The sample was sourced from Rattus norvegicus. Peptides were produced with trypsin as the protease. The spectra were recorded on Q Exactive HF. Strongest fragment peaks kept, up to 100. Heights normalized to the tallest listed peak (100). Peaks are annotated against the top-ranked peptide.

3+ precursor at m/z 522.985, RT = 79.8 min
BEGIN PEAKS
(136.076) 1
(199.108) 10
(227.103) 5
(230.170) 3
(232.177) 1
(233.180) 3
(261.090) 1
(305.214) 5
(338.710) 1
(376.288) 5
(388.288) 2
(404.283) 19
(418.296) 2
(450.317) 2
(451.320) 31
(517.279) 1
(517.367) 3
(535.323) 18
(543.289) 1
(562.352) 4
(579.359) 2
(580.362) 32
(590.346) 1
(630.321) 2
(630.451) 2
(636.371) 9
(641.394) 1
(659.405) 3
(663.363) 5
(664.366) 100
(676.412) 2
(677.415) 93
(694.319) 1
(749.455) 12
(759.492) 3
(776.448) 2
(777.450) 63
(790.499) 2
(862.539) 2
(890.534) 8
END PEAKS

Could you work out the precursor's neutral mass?
The value is 1565.933 Da, the product of (m/z − 1.00728) and 3.

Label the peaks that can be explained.
451.320 → y1+
580.362 → y2+
677.415 → y3+
790.499 → y4+
404.283 → b1+
535.323 → b2+
664.366 → b3+
777.450 → b4+
890.534 → b5+
562.352 → y2-H2O+
659.405 → y3-H2O+
376.288 → a1+
636.371 → a3+
749.455 → a4+
862.539 → a5+
199.108 → PE-CO internal
227.103 → PE internal
261.090 → ME internal
305.214 → whole tag

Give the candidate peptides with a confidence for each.
(+304.21)-VMELLPEK(+304.21) (secure, 99%)

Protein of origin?
Rab3 GTPase-activating protein non-catalytic subunit (Rab3gap2, Q5U1Z0), residues 1359 to 1366; number of other genes with the same peptide: 1.